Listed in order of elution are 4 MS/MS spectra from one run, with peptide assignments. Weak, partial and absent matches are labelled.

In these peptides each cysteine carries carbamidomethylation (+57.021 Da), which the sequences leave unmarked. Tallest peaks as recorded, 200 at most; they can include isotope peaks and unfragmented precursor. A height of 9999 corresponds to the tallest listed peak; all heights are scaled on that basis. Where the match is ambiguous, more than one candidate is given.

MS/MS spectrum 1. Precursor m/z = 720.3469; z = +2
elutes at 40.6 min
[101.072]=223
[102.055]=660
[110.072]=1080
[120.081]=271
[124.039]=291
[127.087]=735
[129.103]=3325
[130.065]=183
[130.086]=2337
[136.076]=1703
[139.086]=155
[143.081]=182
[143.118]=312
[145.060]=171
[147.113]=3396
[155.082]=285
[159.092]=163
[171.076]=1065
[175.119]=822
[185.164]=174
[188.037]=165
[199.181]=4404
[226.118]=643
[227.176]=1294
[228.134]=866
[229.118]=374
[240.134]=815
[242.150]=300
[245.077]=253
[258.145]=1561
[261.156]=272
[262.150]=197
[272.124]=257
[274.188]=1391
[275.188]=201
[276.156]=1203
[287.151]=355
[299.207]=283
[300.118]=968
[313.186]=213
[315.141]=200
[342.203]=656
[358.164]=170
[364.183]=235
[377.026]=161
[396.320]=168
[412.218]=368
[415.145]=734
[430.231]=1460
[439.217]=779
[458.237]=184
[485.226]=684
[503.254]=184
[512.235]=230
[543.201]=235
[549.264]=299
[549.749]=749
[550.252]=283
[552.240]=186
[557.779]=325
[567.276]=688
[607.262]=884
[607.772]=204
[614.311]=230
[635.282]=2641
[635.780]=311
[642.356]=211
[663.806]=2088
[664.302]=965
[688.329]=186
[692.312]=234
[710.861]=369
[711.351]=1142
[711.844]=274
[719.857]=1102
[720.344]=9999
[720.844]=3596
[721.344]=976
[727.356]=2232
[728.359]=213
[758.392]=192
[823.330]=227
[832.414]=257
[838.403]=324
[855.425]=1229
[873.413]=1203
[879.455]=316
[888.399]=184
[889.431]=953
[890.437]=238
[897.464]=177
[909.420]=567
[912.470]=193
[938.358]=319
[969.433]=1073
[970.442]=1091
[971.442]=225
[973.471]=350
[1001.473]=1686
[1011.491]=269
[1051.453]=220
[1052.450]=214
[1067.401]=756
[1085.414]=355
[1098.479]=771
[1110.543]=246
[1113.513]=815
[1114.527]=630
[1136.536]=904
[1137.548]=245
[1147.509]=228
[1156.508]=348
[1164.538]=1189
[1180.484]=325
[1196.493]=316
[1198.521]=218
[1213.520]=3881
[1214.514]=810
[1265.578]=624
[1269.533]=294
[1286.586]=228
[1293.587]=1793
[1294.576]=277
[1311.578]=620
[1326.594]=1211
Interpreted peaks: 101.072 [imm Q]; 102.055 [imm E]; 129.103 [y1-H2O]; 130.086 [y1-NH3]; 136.076 [imm Y]; 147.113 [y1]; 199.181 [a2]; 227.176 [b2]; 229.118 [int(LN(+0.98))]; 245.077 [int(N(+0.98)E)]; 258.145 [y2-H2O]; 276.156 [y2]; 342.203 [b3]; 358.164 [int(LN(+0.98)E)]; 439.217 [y3]; 485.226 [y7^2+]; 549.264 [y4-H2O]; 549.749 [y8^2+]; 550.252 [y8^2+ iso1]; 567.276 [y4]; 607.262 [y9^2+]; 663.806 [y10^2+]; 664.302 [y10^2+ iso1]; 711.351 [precursor-H2O^2+]; 720.344 [precursor^2+]; 720.844 [precursor^2+ iso1]; 721.344 [precursor^2+ iso2]; 758.392 [b6]; 838.403 [y6]; 873.413 [b7]; 969.433 [y7]; 970.442 [y7 iso1]; 971.442 [y7 iso2]; 973.471 [a8]; 1001.473 [b8]; 1098.479 [y8]; 1136.536 [a9]; 1137.548 [a9 iso1]; 1147.509 [b9-NH3]; 1164.538 [b9]; 1196.493 [y9-NH3]; 1213.520 [y9]; 1214.514 [y9 iso1]; 1265.578 [a10]; 1293.587 [b10]; 1326.594 [y10]
Likeliest peptide: ILN(+0.98)EMRDQYEK
Match probability: 0.99
Close rivals: none found
Error: +2.1 ppm | Intensity explained: 63% | Cleavages seen: 10 of 10

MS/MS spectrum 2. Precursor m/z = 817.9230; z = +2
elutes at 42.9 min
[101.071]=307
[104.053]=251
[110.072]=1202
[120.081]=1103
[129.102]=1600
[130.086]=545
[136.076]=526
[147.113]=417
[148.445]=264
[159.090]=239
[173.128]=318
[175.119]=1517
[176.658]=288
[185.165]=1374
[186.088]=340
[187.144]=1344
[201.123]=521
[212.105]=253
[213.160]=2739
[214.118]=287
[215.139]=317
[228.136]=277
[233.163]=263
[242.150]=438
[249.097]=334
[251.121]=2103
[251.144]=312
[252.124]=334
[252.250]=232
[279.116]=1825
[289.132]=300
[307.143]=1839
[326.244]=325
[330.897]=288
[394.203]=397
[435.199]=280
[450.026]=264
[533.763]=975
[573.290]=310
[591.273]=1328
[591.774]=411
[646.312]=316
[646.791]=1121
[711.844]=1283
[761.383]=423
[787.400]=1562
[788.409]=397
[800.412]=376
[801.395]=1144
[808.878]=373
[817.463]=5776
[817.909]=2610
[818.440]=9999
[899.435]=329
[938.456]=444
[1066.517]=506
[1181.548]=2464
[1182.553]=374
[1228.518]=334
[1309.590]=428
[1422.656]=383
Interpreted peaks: 101.071 [imm Q]; 110.072 [imm H]; 120.081 [imm F]; 175.119 [y1]; 185.165 [a2]; 213.160 [b2]; 242.150 [int(LQ)]; 326.244 [b3]; 533.763 [y9^2+]; 573.290 [y4]; 591.273 [y10^2+]; 591.774 [y10^2+ iso1]; 646.791 [y11-NH3^2+]; 711.844 [y12^2+]; 761.383 [y13^2+]; 801.395 [y6]; 938.456 [y7]; 1066.517 [y9]; 1181.548 [y10]; 1182.553 [y10 iso1]; 1309.590 [y11]
Likeliest peptide: IVLQN(+0.98)GAHEVFNHR
Match probability: 0.99
Close rivals: none found
Error: -0.6 ppm | Intensity explained: 34% | Cleavages seen: 9 of 13 | Protein: Quinone oxidoreductase (CRYZ, Q08257)

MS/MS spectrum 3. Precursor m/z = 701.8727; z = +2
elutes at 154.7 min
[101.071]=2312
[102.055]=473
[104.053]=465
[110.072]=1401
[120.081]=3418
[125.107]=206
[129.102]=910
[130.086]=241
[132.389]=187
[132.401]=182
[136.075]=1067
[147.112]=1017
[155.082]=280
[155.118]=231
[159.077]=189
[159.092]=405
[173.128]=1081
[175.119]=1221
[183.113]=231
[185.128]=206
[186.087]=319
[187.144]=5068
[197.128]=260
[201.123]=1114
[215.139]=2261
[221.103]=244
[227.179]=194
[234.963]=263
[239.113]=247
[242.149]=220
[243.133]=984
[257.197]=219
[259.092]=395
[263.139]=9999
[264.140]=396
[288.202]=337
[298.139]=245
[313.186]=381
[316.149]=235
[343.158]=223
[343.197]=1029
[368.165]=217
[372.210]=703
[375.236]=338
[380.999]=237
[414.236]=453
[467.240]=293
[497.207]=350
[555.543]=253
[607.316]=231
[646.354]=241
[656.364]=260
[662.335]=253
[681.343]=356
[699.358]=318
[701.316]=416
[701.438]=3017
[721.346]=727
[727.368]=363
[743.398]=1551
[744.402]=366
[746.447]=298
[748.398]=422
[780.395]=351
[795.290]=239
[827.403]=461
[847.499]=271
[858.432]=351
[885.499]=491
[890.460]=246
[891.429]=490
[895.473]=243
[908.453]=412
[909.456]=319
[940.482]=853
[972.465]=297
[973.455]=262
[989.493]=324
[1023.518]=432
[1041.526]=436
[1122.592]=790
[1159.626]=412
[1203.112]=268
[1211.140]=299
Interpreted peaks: 101.071 [imm Q]; 102.055 [imm E]; 110.072 [imm H]; 120.081 [imm F]; 173.128 [int(TV-CO)]; 183.113 [int(TV-H2O)]; 185.128 [int(AL)]; 187.144 [a2]; 197.128 [b2-H2O]; 201.123 [int(TV)]; 215.139 [b2]; 221.103 [int(HT-H2O)]; 239.113 [int(HT)]; 242.149 [int(LQ)]; 243.133 [int(LE)]; 263.139 [y2]; 264.140 [y2 iso1]; 313.186 [int(LQA)]; 343.197 [b3]; 414.236 [b4]; 656.364 [b6]; 940.482 [b8]; 989.493 [y8]; 1023.518 [b9-H2O]; 1041.526 [b9]; 1122.592 [b10-H2O]
Likeliest peptide: TLQALEFHTVPF
Match probability: 0.99
Close rivals: none found
Error: +1.1 ppm | Intensity explained: 58% | Cleavages seen: 7 of 11 | Protein: Galectin-3-binding protein (LGALS3BP, Q08380) | Peptide ends: one end was not made by the enzyme

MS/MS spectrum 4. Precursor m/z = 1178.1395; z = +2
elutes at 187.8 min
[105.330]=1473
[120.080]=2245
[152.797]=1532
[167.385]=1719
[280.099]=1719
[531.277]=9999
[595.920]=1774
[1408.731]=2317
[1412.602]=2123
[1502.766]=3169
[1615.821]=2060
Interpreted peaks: none
Likeliest peptide: unidentified

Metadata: Source organism: Homo sapiens. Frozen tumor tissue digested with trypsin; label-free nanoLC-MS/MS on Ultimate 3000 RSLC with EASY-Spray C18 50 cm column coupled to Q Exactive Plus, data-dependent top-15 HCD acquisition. Recorded for this sample: material: tumor tissue; clinical group: papillary craniopharyngioma. Proteolysis was carried out with trypsin. Tandem mass spectra were obtained on Q Exactive Plus by means of HCD fragmentation.